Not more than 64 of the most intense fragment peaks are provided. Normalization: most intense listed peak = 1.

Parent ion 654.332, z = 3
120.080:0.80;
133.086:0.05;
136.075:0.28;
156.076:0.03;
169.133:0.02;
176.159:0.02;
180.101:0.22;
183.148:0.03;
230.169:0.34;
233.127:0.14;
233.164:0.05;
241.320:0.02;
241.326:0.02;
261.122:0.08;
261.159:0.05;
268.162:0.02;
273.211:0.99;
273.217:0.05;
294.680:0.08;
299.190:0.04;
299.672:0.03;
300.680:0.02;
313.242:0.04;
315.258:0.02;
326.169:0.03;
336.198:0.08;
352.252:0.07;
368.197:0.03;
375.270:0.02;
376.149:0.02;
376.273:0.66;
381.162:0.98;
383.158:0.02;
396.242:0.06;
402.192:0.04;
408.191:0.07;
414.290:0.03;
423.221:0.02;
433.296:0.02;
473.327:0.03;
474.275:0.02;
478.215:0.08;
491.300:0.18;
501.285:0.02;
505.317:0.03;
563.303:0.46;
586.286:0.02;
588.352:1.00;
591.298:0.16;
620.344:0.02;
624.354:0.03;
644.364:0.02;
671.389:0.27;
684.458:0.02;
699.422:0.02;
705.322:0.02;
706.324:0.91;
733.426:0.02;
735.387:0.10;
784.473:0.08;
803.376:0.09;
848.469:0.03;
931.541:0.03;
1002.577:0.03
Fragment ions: 376.273 y1, 491.300 y2, 588.352 y3, 294.680 y3^2, 735.387 y4, 368.197 y4^2, 848.469 y5, 381.162 b1, 478.215 b2, 591.298 b3, 706.324 b4, 803.376 b5, 474.275 y2-NH3, 671.389 y4-CH4SO, 336.198 y4-CH4SO^2, 784.473 y5-CH4SO, 931.541 y6-CH4SO, 563.303 a3, 233.127 internal-PY-CO, 233.164 internal-FI-CO, 261.122 internal-PY, 261.159 internal-FI, 326.169 internal-PLD, 376.149 internal-DPY, 408.191 internal-PYF, 423.221 internal-PLDP, 586.286 internal-PLDPY, 120.080 imm(F), 136.075 imm(Y), 230.169 intact tag
Top hit: [TMT6plex]-C[Trioxidation]PLDPYFIM[Oxidation]PDK[TMT6plex] (prob. 0.90)
Modifications: a TMT 6/10/11-plex tag on the N-terminus, trioxidation on C1, oxidation on M9 and a TMT 6/10/11-plex tag on K12 | Elemental formula: C83[13C]8H139N15[15N]2O26S2 | Theoretical neutral mass: 1959.9728 Da | Intensity explained: 77% | Backbone bonds with an ion: 10 of 11 | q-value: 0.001 | Observed mass: 1959.974 Da | Stretches of unproven order: Y6-F7

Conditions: Sample source (organism): Homo sapiens. Experimental condition: material: cells; medium: IMDM with GlutaMAX and 10% fetal bovine serum; extract: pSer/pThr phosphopeptides (Ti4+-IMAC). Protein digestion was performed with trypsin. For these measurements the instrument was Q Exactive Plus and fragmentation was done by HCD.